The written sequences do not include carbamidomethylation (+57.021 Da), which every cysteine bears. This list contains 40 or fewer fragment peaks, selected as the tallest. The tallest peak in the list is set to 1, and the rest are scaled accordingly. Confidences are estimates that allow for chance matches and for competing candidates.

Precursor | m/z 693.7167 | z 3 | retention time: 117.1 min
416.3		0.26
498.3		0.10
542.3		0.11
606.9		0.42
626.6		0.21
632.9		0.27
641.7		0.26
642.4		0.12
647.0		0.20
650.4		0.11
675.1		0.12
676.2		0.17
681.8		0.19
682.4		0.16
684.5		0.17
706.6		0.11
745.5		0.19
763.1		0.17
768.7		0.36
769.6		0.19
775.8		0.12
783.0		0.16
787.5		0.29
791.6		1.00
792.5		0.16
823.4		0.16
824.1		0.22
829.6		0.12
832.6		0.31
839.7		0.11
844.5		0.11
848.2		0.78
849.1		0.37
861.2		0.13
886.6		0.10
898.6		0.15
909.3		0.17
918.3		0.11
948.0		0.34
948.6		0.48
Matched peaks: {"416.3": "y4", "498.3": "b5", "647.0": "b13(2+)", "706.6": "y14(2+)", "763.1": "y15(2+)", "775.8": "b16(2+)", "787.5": "y8", "791.6": "y16(2+)", "832.6": "b17(2+)", "848.2": "y17(2+)", "861.2": "b18(2+)", "948.0": "y19(2+)"}
Plausible peptides:
1. IASLIGLEGGHMIGNSLGALR, 0.99
PTMs: none
Elemental formula: C90H155N27O27S
Precursor mass error: -1.1 ppm
Matched intensity: 41%
Bond coverage: 9 of 20
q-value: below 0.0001

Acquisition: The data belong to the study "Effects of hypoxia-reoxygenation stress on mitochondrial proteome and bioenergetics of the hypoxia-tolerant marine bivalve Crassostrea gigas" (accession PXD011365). Sample species: Magallana gigas. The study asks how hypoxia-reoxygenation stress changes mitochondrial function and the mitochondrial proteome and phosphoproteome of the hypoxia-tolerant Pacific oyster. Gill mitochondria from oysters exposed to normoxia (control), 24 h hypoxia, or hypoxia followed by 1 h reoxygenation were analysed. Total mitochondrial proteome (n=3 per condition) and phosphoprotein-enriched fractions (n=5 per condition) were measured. The sample: material: gill mitochondria; extract: phosphoprotein-enriched mitochondrial proteins. Proteins were proteolysed with trypsin. MS2 fragmentation method: CID. Low-resolution MS/MS; allow 0.5 m/z on fragment masses.